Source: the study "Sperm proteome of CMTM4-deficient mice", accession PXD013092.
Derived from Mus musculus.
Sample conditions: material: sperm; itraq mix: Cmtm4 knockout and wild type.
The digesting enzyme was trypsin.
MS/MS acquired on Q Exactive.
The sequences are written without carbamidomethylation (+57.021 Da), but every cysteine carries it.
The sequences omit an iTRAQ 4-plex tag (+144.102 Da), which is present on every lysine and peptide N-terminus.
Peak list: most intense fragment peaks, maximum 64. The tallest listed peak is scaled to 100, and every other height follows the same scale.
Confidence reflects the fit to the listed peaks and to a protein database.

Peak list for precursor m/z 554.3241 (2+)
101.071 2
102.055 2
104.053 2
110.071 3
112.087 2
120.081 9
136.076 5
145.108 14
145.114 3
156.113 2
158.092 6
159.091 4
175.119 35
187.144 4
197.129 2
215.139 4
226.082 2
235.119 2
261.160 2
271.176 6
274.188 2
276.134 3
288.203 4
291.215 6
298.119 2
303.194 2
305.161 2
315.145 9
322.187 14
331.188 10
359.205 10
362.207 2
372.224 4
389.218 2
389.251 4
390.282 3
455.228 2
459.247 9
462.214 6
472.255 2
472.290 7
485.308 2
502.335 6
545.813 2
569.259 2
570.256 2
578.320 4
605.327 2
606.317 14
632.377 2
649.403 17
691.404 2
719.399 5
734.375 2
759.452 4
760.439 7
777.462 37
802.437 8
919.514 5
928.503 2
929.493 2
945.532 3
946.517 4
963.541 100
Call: WQFLTLR
Probability correct: 0.99
Other contenders: none found
Mods: only the fixed ones | Mass error: -2.0 ppm | Bond coverage: 6 of 6 | Organism: Mus musculus | Observed mass: 1106.634 Da | Residues the ladder does not order: none
Annotation:
777.46: y(6)
175.12: y(1)
649.40: y(5)
145.11: cleaved tag
606.32: b(3)
331.19: b(1)
120.08: Imm-F
459.25: b(2)
802.44: b(5)-H2O
760.44: y(6)-NH3
502.34: y(4)
158.09: y(1)-NH3
271.18: y(2)-NH3
719.40: b(4)
372.22: y(3)-NH3
159.09: Imm-W
759.45: y(6)-H2O
389.25: y(3)
215.14: internal LT
288.20: y(2)
187.14: internal LT-CO
578.32: a(3)
276.13: internal QF
362.21: internal FLT
389.22: internal QFL
632.38: y(5)-NH3
303.19: a(1)
485.31: y(4)-NH3
545.81: prec-NH3++
197.13: internal LT-H2O
112.09: Imm-R-NH3
101.07: Imm-Q
261.16: internal FL
691.40: a(4)